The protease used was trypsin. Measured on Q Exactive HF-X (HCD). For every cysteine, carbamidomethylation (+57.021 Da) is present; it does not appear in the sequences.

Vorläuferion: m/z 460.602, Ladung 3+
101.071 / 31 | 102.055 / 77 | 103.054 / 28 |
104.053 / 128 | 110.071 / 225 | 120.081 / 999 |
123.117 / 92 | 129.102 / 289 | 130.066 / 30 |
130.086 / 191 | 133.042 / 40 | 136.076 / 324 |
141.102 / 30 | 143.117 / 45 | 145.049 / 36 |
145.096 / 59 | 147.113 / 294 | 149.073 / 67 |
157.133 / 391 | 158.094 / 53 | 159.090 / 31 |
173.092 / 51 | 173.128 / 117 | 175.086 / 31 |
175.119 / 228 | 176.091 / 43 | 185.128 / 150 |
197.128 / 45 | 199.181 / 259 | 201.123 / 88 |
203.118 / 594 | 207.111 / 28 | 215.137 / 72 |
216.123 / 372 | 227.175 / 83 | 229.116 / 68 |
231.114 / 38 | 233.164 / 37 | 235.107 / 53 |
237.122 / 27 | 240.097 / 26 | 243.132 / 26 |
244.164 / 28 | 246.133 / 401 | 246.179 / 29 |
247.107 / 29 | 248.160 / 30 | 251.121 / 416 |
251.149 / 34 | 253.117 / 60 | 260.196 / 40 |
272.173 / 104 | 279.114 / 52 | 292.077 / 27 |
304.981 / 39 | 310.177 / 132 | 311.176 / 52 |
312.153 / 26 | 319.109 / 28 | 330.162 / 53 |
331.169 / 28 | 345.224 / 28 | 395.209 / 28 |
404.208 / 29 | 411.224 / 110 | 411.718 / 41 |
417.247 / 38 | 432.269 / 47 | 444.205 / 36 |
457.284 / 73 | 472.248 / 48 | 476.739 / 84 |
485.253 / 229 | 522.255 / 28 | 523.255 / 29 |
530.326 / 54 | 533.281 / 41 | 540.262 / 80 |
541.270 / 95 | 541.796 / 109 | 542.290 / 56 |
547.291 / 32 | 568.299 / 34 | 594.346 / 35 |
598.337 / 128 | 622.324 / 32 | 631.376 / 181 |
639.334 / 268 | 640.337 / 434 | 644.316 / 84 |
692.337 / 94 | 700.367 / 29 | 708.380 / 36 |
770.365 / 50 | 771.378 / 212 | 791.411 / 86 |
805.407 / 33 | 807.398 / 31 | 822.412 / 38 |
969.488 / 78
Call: AILIFNNHGKPR - very strong, 99%
PTMs: none | Formula: C63H102N20O15 | Theoretical neutral mass: 1378.7834 Da | Matched intensity: 28% | Bonds covered: 9 of 11 | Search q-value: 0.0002 | Measured neutral mass: 1378.784 Da | Residues whose order the peaks leave open: A1-I2, G9-K10
Ions assigned: 120.08 immonium F, 157.13 a2+, 485.25 y8++, 175.12 y1+, 110.07 immonium H, 185.13 b2+, 598.34 y10++, 541.80 y9++, 272.17 y2+, 476.74 y8-NH3++, 969.49 y8+, 457.28 y4+, 158.09 y1-NH3+, 533.28 y9-NH3++, 411.72 y7++, 708.38 y6+, 594.35 y5+, 805.41 y7-NH3+